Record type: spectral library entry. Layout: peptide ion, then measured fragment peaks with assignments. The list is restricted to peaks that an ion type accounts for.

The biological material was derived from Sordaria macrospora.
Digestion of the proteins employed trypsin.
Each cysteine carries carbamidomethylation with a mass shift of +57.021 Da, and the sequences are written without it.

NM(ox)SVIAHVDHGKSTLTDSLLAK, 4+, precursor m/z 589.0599
  185.164 (131) internal-VI-CO
  187.108 (145) internal-SV
  198.087 (158) b2-CH4SO
  199.180 (150) internal-LL-CO
  200.140 (73) y2-H2O
  201.123 (76) y2-NH3
  209.104 (74) internal-AH
  213.159 (56) internal-VI
  218.150 (330) y2
  227.175 (81) internal-LL
  245.059 (104) b2-NH3
  262.085 (393) b2
  300.192 (90) internal-SVI
  322.187 (100) internal-IAH
  331.107 (77) b3-H2O
  331.233 (268) y3
  352.162 (93) internal-HVD
  444.318 (49) y4
  531.351 (318) y5
  536.280 (114) b15³⁺
  574.641 (110) y16³⁺
  598.328 (149) y17³⁺
  617.351 (63) y12²⁺
  636.017 (145) y18³⁺
  646.376 (492) y6
  743.401 (148) y14²⁺
  747.425 (1000) y7
  792.928 (118) y15²⁺
  860.507 (296) y8
  861.465 (204) y16²⁺
  896.985 (275) y17²⁺
  953.519 (211) y18²⁺
  961.555 (195) y9
  1048.589 (549) y10
  1233.696 (117) y12
  1370.757 (381) y13
  2092.137 (391) y20
Assignment confidence: confident, 99%

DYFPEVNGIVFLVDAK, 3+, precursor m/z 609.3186
  129.102 (49) y1-H2O
  136.076 (97) immonium Y
  172.071 (58) internal-NG
  199.108 (60) internal-PE-CO
  218.150 (259) y2
  227.103 (323) internal-PE
  251.102 (1000) a2
  261.160 (80) internal-FL
  279.097 (417) b2
  326.171 (134) internal-PEV
  333.175 (322) y3
  432.245 (182) y4
  545.324 (252) y5
  692.392 (425) y6
  791.467 (277) y7
  961.559 (87) y9
Assignment confidence: confident, 99%